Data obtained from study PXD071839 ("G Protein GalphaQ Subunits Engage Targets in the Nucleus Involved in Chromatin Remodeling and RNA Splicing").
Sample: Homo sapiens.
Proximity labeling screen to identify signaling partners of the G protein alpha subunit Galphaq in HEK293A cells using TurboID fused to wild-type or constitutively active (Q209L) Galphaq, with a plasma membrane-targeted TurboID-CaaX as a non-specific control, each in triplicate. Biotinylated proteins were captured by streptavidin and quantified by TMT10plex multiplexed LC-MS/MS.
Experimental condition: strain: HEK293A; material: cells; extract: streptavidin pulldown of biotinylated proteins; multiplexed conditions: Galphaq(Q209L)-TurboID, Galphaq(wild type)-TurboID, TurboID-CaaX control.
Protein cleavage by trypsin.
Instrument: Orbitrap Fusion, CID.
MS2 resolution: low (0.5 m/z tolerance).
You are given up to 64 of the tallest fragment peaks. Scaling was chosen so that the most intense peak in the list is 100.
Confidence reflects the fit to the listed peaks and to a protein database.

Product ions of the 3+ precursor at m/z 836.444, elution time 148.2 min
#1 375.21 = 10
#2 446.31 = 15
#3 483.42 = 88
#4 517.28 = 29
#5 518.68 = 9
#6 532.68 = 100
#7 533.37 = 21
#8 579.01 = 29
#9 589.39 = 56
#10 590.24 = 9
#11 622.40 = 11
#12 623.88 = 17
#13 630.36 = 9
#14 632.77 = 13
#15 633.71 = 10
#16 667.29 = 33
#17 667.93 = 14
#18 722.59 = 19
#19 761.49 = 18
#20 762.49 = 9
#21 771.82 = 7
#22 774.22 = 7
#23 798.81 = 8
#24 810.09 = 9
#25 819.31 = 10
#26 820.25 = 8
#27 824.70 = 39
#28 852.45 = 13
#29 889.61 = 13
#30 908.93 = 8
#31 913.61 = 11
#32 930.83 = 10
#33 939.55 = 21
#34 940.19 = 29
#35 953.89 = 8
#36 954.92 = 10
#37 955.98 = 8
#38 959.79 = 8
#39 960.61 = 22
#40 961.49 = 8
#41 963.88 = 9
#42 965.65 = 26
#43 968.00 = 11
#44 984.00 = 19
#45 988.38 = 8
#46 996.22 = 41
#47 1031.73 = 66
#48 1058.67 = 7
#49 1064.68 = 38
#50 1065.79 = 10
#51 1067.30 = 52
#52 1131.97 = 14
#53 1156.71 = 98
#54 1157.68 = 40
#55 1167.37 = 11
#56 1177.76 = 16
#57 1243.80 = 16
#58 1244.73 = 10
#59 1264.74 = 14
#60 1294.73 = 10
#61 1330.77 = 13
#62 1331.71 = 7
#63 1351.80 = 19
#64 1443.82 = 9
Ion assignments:
- y11, 1156.71
- b5++, 483.42
- b16++, 1031.73
- b7++, 589.39
- b17++, 1067.30
- b15++, 996.22
- y11 13C, 1157.68
- b6, 1064.68
- y5, 517.28
- y11++, 579.01
- b5 or y18++, 965.65
- y9, 960.61
- b14++, 939.55
- b9, 1351.80
- y14++, 722.59
- y7, 761.49
- b7, 1177.76
- y12, 1243.80
- y4, 446.31
- b8, 1264.74
- b18++, 1131.97
- y8, 889.61
- b4, 852.45
- y13, 1330.77
- y12++, 622.40
- b19++, 1167.37
- b14-H2O++, 930.83
- b6 13C, 1065.79
- y3, 375.21
- y12 13C, 1244.73
- y14, 1443.82
- y7 13C, 762.49
- y6, 630.36
- b12++, 810.09
- y9 13C, 961.49
- y13 13C, 1331.71
- y15++, 771.82
Peptide candidates:
  [TMTpro]-C[Carbamidomethyl]LC[Carbamidomethyl]NLVLSSPVAQMLAAEAR, very high
Modified residues: a TMTpro tag on the N-terminus, carbamidomethylation on C1 and carbamidomethylation on C3
Elemental formula: C100[13C]7H184N28[15N]2O32S3
Calculated mass: 2506.3031 Da
Matched intensity: 67%
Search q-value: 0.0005
Protein match: Chaperone Ric-8A (RIC8A, Q9NPQ8)
Taxon: Homo sapiens
Observed mass: 2506.310 Da
Order not fixed by the main ion series: C1-N4, P10-V11